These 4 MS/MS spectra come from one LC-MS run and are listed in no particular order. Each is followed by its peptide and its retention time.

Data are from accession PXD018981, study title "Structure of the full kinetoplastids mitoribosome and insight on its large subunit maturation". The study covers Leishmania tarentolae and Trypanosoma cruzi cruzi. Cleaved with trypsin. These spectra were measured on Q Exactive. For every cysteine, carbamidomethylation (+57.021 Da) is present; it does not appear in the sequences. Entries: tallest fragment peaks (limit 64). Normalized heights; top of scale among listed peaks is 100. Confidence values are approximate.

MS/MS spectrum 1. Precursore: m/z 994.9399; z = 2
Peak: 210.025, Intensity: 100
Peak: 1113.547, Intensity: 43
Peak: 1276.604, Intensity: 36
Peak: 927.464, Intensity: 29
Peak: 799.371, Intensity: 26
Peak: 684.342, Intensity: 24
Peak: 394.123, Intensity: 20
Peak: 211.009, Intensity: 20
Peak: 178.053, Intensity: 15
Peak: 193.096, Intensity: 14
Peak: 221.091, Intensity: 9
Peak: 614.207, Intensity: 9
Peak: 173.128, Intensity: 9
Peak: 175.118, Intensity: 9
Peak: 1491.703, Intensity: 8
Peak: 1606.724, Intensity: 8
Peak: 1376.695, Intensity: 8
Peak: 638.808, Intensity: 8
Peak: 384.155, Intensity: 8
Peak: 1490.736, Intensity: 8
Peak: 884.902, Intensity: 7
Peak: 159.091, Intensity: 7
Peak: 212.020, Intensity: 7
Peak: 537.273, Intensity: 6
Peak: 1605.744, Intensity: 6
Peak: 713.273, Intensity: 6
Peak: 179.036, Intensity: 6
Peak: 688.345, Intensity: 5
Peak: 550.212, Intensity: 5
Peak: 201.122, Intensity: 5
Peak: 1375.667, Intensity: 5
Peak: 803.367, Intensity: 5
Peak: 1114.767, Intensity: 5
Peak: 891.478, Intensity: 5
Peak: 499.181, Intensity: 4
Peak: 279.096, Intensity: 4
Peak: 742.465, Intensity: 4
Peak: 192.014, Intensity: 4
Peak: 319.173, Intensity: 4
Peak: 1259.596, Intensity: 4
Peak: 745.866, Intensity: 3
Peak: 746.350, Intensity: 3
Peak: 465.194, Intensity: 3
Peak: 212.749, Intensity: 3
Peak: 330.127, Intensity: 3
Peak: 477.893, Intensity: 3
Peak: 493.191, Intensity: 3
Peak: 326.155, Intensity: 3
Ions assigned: 175.118 = y1 +R, 319.173 = y3 +GS, 537.273 = y5 +FA, 684.342 = y6 +F, 799.371 = y7 +D, 927.464 = y8 +K, 1113.547 = y9 +W, 1276.604 = y10 +Y, 638.808 = y10(2+), 1375.667 = y11 +V, 688.345 = y11(2+), 745.866 = y12(2+) +D, 1605.744 = y13 +D, 803.367 = y13(2+), 884.902 = y14(2+) +Y, 221.091 = b2 +GY, 384.155 = b3 +Y, 499.181 = b4 +D, 614.207 = b5 +D, 713.273 = b6 +V, 1259.596 = y10-NH3, 193.096 = a2, 279.096 = YD internal, 330.127 = DDV internal, 394.123 = YDD internal, 493.191 = YDDV internal, 159.091 = immonium W
Best match: GYYDDVYWKDFFAGSR
Probability correct: 0.99
Recorded at 133.9 min

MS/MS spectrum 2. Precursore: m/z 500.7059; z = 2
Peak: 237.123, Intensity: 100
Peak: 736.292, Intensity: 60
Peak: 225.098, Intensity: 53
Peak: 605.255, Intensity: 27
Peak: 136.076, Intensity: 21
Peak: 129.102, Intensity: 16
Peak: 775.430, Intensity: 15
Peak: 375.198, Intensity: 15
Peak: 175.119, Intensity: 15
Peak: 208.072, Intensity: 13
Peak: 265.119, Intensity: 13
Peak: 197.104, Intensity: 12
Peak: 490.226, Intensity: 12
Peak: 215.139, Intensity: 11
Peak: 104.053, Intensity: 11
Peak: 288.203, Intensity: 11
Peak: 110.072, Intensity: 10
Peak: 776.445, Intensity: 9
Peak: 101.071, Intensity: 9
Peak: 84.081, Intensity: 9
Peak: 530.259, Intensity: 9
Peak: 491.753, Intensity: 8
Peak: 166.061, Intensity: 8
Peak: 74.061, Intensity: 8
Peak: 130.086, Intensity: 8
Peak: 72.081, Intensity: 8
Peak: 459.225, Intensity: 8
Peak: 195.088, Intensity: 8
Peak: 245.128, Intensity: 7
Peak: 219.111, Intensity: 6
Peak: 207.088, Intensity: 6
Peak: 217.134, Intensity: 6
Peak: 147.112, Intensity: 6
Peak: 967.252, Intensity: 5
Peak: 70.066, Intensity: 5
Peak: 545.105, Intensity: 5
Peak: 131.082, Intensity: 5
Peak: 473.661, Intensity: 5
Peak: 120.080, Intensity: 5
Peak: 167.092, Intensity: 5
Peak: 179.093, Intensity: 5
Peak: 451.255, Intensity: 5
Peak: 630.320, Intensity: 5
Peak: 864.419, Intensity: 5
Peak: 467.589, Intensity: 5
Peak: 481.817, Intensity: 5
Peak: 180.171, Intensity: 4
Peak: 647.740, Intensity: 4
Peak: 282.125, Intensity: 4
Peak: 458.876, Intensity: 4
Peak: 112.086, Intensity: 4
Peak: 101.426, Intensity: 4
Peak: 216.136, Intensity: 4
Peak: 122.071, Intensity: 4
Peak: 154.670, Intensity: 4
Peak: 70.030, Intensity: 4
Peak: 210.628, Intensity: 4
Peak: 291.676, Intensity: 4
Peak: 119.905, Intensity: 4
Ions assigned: 175.119 = y1 +R, 375.198 = y3 +AE, 490.226 = y4 +D, 605.255 = y5 +D, 736.292 = y6 +M, 265.119 = b2 +TY, 74.061 = a1, 237.123 = a2, 104.053 = immonium M, 112.086 = immonium R-NH3, 136.076 = immonium Y
Best match: TYMDDAER
Probability correct: 0.99
Recorded at 47.6 min

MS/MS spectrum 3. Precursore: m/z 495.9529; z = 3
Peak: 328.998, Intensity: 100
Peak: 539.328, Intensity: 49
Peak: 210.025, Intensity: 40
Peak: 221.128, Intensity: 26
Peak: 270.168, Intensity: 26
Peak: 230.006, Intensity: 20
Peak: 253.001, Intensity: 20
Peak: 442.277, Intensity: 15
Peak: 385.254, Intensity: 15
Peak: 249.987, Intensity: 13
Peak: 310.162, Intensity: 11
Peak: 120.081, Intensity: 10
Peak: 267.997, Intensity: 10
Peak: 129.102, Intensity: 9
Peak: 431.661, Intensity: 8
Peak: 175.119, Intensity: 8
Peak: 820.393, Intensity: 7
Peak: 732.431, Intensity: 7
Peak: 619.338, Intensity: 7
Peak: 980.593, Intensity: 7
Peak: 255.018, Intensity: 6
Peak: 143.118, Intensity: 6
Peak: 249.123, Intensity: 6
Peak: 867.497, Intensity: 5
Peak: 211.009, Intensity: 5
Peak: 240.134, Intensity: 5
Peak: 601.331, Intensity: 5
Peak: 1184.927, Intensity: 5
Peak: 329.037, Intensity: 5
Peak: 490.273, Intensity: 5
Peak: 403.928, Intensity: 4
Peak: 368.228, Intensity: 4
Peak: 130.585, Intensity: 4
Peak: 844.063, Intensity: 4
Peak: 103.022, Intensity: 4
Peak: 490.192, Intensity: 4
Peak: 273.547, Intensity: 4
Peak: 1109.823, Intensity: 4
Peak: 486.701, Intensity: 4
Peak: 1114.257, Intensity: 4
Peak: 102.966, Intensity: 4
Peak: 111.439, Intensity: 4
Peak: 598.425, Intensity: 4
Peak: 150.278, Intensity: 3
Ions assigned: 175.119 = y1 +R, 385.254 = y3 +PL, 442.277 = y4 +G, 539.328 = y5 +P, 270.168 = y5(2+), 867.497 = y8 +ITN, 980.593 = y9 +L, 249.123 = b2 +TF, 619.338 = b5 +EKL, 732.431 = b6 +I, 368.228 = y3-NH3, 601.331 = b5-H2O, 221.128 = a2, 490.273 = precursor-NH3(3+), 120.081 = immonium F
Best match: TFEKLITNPGPLR
Probability correct: 0.99
Recorded at 95.6 min

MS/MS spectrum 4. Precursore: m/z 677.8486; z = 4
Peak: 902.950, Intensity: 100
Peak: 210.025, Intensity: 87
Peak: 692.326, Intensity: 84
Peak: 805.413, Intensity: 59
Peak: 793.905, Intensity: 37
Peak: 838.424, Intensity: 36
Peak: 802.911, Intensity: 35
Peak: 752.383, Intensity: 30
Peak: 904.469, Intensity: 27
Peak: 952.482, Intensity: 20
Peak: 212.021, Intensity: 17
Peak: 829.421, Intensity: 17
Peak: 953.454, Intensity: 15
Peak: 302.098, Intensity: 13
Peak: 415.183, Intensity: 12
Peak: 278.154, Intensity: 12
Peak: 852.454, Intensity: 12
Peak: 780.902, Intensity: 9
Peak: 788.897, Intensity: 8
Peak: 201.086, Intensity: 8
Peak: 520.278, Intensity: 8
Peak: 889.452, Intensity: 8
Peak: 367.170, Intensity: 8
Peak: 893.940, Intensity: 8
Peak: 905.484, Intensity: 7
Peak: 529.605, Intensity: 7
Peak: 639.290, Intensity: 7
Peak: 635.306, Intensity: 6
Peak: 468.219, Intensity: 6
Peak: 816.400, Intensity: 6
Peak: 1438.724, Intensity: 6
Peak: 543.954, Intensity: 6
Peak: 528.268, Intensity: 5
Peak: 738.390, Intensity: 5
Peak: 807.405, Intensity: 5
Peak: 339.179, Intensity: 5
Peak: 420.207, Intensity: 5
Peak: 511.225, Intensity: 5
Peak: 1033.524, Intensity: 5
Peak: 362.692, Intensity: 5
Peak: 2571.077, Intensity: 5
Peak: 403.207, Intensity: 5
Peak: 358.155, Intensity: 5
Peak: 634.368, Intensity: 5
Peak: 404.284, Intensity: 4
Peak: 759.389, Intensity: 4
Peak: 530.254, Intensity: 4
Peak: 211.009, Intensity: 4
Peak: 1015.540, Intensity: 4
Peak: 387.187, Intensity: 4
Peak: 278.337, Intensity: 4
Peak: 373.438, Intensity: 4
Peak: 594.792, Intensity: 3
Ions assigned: 278.154 = y2 +MK, 520.278 = y4 +EL, 635.306 = y5 +D, 692.326 = y6 +G, 805.413 = y7 +L, 403.207 = y7(2+), 904.469 = y8 +V, 1033.524 = y9 +E, 367.170 = b4, 511.225 = b6 +GS, 639.290 = b7 +Q, 420.207 = b9(2+) +LS, 953.454 = b10 +N, 802.911 = b16(2+), 838.424 = b17(2+) +A, 902.950 = b18(2+) +E, 952.482 = b19(2+) +V, 468.219 = b10-H2O(2+), 594.792 = b12-H2O(2+), 793.905 = b16-H2O(2+), 829.421 = b17-H2O(2+), 893.940 = b18-H2O(2+), 339.179 = a4, 201.086 = AE internal, 302.098 = GDE internal, 415.183 = LGDE internal
Best match: AGTHGSQLSNPRSPLTAEVLGDELMK
Probability correct: 0.99
Recorded at 111.8 min